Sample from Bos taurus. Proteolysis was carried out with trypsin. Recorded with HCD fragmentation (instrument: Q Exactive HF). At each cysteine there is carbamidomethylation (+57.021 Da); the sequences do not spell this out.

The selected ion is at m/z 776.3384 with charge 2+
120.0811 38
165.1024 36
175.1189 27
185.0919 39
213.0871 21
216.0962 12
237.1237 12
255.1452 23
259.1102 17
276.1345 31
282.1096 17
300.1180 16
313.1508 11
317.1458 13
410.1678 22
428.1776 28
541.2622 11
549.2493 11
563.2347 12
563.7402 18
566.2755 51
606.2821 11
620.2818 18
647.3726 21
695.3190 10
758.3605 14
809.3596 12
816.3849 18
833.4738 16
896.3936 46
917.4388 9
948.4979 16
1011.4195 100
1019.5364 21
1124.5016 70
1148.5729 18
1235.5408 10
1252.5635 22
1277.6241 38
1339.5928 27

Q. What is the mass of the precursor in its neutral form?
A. Result 1550.662 Da; calc: (m/z − 1.00728) × 2.

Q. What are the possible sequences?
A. DPSQIDSNEPYMR
Probability correct: 0.99

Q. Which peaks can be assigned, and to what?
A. y1 at 175.1189, y4 at 566.2755, y5 at 695.3190, y6 at 809.3596, y7 at 896.3936, y8 at 1011.4195, y9 at 1124.5016, y10 at 1252.5635, y11 at 1339.5928, b2 at 213.0871, b3 at 300.1180, b4 at 428.1776, b5 at 541.2622, y4-17 at 549.2493, y10-17 at 1235.5408, b3-18 at 282.1096, b4-18 at 410.1678, a2 at 185.0919, internal-SQ at 216.0962, internal-PSQ at 313.1508

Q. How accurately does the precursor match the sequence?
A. By calculation the m/z is 776.3408, which means an error of -3.1 ppm.